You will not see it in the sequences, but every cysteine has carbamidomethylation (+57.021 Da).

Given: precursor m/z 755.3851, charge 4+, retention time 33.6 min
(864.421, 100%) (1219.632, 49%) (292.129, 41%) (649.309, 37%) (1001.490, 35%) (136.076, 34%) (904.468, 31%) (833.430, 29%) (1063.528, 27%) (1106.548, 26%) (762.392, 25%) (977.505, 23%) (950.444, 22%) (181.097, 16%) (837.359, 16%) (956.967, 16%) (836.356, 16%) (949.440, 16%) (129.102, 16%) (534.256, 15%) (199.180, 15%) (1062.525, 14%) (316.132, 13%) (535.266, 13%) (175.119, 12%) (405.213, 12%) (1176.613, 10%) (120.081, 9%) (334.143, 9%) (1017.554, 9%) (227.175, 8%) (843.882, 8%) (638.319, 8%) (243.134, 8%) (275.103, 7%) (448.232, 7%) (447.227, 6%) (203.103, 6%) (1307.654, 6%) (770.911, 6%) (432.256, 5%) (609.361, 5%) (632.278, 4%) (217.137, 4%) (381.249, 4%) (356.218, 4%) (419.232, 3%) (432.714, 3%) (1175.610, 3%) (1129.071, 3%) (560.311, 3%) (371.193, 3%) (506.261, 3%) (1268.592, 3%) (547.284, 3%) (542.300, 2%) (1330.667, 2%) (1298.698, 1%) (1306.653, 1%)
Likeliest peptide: LITSMRDKAPGQLECETAIAALNSCLR
Est. probability: 0.90
Modified residues: only the fixed ones | Formula: C125H216N38O42S3 | Calculated monoisotopic mass: 3017.5096 Da | Share of listed intensity explained: 31% | Backbone bonds with an ion: 11 of 26 | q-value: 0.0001 | Protein: Talin-1 (TLN1, Q9Y490) | Residues: 1647-1673 | Taxon: Homo sapiens | Measured neutral mass: 3017.511 Da | Residues the ladder does not order: T3-Q12, L13-E14, C15-A18, C25-L26
Annotation: y1 at 175.119, a2 at 199.180, b2 at 227.175, QLE internal at 371.193, y3 at 448.232, y4 at 535.266, y5-NH3 at 632.278, y5 at 649.309, y6 at 762.392, b14++ at 770.911, y7 at 833.430, y8 at 904.468, b17-H2O++ at 956.967, b18++ at 1001.490, y9 at 1017.554, b21++ at 1129.071, b22-H2O++ at 1176.613, b12 at 1298.698

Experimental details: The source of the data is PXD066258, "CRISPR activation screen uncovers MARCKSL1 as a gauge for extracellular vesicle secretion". Organism: Homo sapiens. Digestion was done with trypsin. The method of fragmentation was HCD.